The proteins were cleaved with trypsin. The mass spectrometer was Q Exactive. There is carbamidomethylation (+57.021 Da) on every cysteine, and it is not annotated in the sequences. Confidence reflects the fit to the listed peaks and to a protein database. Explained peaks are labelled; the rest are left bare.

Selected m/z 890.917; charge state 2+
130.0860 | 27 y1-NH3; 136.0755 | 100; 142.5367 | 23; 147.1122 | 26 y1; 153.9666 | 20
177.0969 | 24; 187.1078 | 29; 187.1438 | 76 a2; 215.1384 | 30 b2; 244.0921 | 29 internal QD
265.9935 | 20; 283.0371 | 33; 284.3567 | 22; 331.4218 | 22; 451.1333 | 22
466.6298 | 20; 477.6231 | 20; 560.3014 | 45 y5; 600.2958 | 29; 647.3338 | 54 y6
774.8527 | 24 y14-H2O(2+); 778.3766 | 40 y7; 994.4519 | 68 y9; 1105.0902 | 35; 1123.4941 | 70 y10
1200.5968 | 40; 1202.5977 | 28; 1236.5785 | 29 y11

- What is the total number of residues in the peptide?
  Peptide length = 16 residues.

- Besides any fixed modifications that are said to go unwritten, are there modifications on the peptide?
  No reportable modification.

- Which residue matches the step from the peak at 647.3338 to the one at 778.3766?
  That is a gap of 131.0428, so it matches methionine (M) (residue mass 131.0405).

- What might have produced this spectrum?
  TLQDSIESEMSGNLEK
Conf.: 99%

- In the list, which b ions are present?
  b2.

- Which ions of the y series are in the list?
  y1, y5, y6, y7, y9, y10 and y11.

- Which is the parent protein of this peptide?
  Annexin (anxa3b, A0A671W8I4), residues 238 to 253.

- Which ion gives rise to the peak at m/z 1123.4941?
  The ion at m/z 1123.4941 is y10, corresponding to the last 10 residues (ESEMSGNLEK), charge 1+.